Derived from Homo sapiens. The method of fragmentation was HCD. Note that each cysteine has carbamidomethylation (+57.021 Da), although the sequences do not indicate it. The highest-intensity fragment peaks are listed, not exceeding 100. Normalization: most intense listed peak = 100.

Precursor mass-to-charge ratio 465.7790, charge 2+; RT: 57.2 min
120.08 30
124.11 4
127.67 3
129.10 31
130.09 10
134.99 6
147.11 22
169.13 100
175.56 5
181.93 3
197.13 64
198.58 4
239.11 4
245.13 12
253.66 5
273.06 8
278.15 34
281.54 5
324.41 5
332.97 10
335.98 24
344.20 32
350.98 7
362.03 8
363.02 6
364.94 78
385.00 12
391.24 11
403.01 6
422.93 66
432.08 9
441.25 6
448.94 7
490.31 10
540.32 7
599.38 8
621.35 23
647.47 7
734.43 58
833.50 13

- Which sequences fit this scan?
  PVIMVIMK
Certainty: 99%

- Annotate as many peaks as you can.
  147.11: y1 +K
278.15: y2 +M
391.24: y3 +I
490.31: y4 +V
621.35: y5 +M
734.43: y6 +I
833.50: y7 +V
197.13: b2 +PV
441.25: b4 +IM
540.32: b5 +V
129.10: y1-H2O
130.09: y1-NH3
169.13: a2
245.13: int. IM
344.20: int. VIM

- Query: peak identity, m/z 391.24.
  m/z 391.24 is y3: the last 3 residues (IMK), charge 1+.